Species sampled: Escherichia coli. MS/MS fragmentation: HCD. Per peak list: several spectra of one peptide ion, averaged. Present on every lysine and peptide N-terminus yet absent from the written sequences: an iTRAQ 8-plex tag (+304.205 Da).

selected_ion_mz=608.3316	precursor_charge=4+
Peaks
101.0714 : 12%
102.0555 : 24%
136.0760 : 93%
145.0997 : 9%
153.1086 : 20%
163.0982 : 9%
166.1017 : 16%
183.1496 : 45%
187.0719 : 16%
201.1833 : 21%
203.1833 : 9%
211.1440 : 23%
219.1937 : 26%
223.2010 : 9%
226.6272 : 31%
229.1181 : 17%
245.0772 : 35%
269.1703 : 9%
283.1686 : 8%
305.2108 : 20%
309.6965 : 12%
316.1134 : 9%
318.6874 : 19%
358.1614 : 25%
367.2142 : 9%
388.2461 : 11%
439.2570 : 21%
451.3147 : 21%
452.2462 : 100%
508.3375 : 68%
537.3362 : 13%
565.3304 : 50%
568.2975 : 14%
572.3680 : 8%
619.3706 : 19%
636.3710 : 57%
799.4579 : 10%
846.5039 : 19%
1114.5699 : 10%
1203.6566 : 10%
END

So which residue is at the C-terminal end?
Residue: lysine (K).

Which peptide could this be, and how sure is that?
1) M[+15.9949]IAPILDEIADEYQGK [99%]

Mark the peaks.
452.2462  b1
136.0760  immonium Y
508.3375  y2
636.3710  b3
565.3304  b2
183.1496  int(PI-CO)
245.0772  int(DE)
358.1614  int(LDE)
102.0555  immonium E
211.1440  int(PI)
451.3147  y1
439.2570  int(PILD)
305.2108  cleaved tag
619.3706  y3-NH3
846.5039  b5
229.1181  int(LD)
187.0719  int(AD)
568.2975  int(PILDE)
537.3362  a2
101.0714  immonium Q
1203.6566  b8
1114.5699  y7
799.4579  y4
316.1134  int(ADE)
572.3680  b3-CH4SO

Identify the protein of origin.
Thioredoxin 1 (trxA, P0AA25), residues 38 to 53.

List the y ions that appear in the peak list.
y1, y2, y4 and y7.

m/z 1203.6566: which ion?
m/z 1203.6566, ion b8, the first 8 residues (MIAPILDE), charge 1+.

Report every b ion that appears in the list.
b1, b2, b3, b5 and b8.